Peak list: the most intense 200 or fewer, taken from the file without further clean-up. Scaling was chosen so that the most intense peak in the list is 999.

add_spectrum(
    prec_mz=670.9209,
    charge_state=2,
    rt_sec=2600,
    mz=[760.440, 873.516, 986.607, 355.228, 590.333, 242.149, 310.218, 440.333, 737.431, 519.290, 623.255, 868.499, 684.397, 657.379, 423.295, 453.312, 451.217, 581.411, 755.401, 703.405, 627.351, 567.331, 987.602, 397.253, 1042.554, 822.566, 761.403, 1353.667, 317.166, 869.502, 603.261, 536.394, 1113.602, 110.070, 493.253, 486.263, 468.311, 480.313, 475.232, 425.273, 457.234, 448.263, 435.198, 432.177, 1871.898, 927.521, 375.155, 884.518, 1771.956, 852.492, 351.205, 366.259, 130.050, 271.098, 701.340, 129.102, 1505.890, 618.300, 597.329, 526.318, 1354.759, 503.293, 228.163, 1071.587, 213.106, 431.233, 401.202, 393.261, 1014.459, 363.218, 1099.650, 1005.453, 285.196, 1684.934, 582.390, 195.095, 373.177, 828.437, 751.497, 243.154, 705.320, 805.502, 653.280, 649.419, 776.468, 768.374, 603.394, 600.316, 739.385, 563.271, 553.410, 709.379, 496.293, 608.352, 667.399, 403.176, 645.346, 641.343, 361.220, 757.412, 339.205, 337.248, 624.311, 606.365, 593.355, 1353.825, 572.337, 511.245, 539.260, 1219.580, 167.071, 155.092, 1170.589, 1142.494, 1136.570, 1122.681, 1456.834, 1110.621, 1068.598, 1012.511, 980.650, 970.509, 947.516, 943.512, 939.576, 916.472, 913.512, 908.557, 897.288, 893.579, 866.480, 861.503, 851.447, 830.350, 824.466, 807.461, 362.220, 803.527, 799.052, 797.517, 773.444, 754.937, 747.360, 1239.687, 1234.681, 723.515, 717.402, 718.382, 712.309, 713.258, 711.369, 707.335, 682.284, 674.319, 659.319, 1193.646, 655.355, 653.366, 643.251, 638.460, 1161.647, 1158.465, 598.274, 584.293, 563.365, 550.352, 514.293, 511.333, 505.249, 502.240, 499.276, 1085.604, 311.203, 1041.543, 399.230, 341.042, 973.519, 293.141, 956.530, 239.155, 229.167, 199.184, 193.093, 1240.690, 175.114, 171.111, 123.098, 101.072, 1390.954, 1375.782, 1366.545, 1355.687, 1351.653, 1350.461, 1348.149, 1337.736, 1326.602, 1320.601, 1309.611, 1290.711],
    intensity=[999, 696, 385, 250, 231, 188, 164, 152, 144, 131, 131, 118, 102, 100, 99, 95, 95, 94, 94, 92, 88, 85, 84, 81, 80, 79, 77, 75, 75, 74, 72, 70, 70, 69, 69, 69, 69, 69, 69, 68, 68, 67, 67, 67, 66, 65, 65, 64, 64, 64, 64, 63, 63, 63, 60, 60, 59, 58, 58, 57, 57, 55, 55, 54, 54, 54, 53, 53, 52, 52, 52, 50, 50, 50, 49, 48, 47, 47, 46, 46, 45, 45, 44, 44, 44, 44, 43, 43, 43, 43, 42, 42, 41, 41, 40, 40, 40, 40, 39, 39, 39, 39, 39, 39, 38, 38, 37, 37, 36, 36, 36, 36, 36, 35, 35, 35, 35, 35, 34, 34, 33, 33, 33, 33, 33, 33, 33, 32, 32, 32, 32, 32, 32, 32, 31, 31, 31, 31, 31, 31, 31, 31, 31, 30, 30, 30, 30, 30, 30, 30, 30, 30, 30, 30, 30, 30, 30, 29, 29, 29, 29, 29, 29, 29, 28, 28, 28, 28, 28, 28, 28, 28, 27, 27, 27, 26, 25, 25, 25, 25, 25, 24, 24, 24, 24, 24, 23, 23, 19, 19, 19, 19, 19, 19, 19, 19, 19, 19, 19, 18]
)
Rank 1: AGLLLLGLAASSVR
How sure: confident
PTMs: none
Chemical formula: C60H109N17O17
Error: +6.3 ppm
Share of listed intensity explained: 30%
Neutral mass: 1339.827 Da
Order not fixed by the main ion series: A1-L3, S12-R14
Ion assignments: 101.072 a2, 242.149 b3, 243.154 b3 isotope, 355.228 b4, 361.220 y3, 431.233 y4-NH3, 468.311 b5, 519.290 y5, 550.352 y11++, 553.410 a6, 581.411 b6, 590.333 y6, 703.405 y7, 723.515 a8, 751.497 b8, 760.440 y8, 873.516 y9, 893.579 b10, 986.607 y10, 987.602 y10 isotope

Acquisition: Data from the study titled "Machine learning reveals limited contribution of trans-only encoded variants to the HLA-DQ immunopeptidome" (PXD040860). The sample was taken from Homo sapiens. Sample conditions: run type: fraction series; strain: IHW09043; material: HLA-homozygous B lymphoblastoid cells; medium: RPMI with 15% fetal bovine serum and sodium pyruvate; extract: HLA-DQ-bound peptides (SPVL3 antibody affinity eluate); fraction: RP-HPLC fraction 26. Prep note: protease digestion skipped. Source instrument: TripleTOF 5600.